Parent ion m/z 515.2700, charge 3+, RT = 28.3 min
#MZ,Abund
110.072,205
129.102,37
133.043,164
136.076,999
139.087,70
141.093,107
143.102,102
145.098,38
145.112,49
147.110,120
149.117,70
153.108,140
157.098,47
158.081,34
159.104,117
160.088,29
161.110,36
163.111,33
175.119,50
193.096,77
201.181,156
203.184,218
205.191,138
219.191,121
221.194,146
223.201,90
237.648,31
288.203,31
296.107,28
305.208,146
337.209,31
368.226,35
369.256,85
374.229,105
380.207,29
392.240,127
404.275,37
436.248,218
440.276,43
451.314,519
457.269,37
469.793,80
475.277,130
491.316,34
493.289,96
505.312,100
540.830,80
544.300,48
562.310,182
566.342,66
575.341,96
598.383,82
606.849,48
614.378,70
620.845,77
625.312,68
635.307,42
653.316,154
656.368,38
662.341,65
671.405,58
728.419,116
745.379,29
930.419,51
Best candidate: (+304.21)-STC(+57.02)YGGYK(+304.21) [confident, 99%]
Mass error: -5.2 ppm
Explained intensity: 40%
Backbone bonds with an ion: 7 of 7
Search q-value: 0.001
Identified fragments: 133.043 -> immonium C(cam), 136.076 -> immonium Y, 305.208 -> intact tag, 392.240 -> b1, 451.314 -> y1, 475.277 -> b2-H2O, 493.289 -> b2, 614.378 -> y2, 635.307 -> b3-H2O, 653.316 -> b3, 671.405 -> y3, 728.419 -> y4, 930.419 -> b6

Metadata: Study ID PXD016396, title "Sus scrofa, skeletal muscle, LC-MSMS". The sample material stems from Sus scrofa domesticus. Experimental condition: run type: fraction series; strain: Duroc x Landrace x Large White crossbred; material: longissimus dorsi skeletal muscle; multiplexed diets: control (1.31% lysine), lysine deficiency (0.83% lysine), lysine rescue, pooled reference; fraction: 12. The digest was prepared with trypsin. Setup: Orbitrap Fusion, HCD.